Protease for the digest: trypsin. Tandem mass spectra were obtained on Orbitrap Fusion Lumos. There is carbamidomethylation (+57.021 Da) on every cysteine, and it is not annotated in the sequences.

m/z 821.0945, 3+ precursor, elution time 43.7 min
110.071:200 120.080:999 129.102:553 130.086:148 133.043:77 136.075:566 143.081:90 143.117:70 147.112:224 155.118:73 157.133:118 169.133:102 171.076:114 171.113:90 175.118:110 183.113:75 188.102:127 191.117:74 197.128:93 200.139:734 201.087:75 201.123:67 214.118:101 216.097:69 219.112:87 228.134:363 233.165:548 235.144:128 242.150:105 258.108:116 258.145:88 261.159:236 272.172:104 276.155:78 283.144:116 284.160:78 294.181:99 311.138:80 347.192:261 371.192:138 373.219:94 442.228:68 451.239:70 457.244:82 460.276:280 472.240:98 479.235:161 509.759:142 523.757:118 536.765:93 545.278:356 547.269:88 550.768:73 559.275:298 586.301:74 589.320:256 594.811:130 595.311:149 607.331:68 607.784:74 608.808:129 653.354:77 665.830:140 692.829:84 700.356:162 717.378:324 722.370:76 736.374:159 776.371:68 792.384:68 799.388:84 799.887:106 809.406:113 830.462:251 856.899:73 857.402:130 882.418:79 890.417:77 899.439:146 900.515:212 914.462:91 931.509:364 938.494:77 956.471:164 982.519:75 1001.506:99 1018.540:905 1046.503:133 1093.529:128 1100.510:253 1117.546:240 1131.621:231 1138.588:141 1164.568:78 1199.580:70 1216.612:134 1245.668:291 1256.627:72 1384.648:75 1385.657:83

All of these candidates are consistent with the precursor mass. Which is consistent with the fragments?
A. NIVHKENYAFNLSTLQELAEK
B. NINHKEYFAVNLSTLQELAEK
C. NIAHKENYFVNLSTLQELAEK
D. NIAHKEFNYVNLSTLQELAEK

The answer is NINHKEYFAVNLSTLQELAEK, option B. Matches (b and y ions) = 17 for A, 25 for B, 19 for C and 19 for D.

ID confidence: 0.99
Matched peaks:
110.07 → immonium H
120.08 → immonium F
129.10 → y1-H2O
130.09 → y1-NH3
136.08 → immonium Y
143.12 → internal AV-CO
147.11 → y1
171.11 → internal AV
183.11 → internal LS-H2O
191.12 → internal FA-CO
200.14 → a2
201.09 → internal AE
201.12 → internal LS
214.12 → internal VN
219.11 → internal FA
228.13 → b2
242.15 → internal LQ
258.11 → internal QE
258.15 → y2-H2O
276.16 → y2
283.14 → internal YF-CO
311.14 → internal YF
347.19 → y3
371.19 → internal LQE
442.23 → internal QELA
451.24 → a4
460.28 → y4
472.24 → internal TLQE
479.24 → b4
523.76 → b8^2+
559.28 → b9^2+
589.32 → y5
607.33 → b5
608.81 → b10^2+
665.83 → b11^2+
700.36 → y6-NH3
717.38 → y6
722.37 → b12^2+
736.37 → b6
830.46 → y7
882.42 → b7-NH3
899.44 → b7
931.51 → y8
1001.51 → b17^2+
1018.54 → y9
1046.50 → b8
1100.51 → b9-NH3
1117.55 → b9
1131.62 → y10
1199.58 → b10-NH3
1216.61 → b10
1245.67 → y11